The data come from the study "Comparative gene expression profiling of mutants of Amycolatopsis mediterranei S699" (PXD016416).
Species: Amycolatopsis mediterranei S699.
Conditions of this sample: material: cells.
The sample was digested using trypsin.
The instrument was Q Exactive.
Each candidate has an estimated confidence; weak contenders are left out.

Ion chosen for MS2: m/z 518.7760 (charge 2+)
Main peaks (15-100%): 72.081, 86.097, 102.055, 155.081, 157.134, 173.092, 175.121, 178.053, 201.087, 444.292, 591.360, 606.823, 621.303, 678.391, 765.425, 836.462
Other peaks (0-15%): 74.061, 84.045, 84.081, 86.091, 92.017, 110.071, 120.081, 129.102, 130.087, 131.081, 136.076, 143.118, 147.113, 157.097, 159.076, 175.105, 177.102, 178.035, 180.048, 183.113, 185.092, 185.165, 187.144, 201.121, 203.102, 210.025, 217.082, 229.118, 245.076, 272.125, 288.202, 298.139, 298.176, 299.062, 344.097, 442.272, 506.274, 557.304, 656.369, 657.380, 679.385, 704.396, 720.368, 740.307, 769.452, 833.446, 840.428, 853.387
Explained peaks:
175.12 → y1
288.20 → y2
444.29 → y4
591.36 → y5
678.39 → y6
765.43 → y7
836.46 → y8
201.09 → b2
272.13 → b3
173.09 → a2
129.10 → int(GV-CO)
131.08 → int(AS-CO)
157.10 → int(GV)
159.08 → int(AS)
72.08 → imm V
84.05 → imm E-H2O
86.10 → imm L/I
102.06 → imm E
120.08 → imm F
Top candidate: AEASSFGVIR
Est. probability: 99%
Modified residues: none | Matched intensity: 52% | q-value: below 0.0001 | Source protein: Glucose-1-phosphate adenylyltransferase (glgC, A0A9R0NYI8) | Residues: 158-167 | Taxon: Amycolatopsis mediterranei | Residues whose order the peaks leave open: A1-E2, G7-V8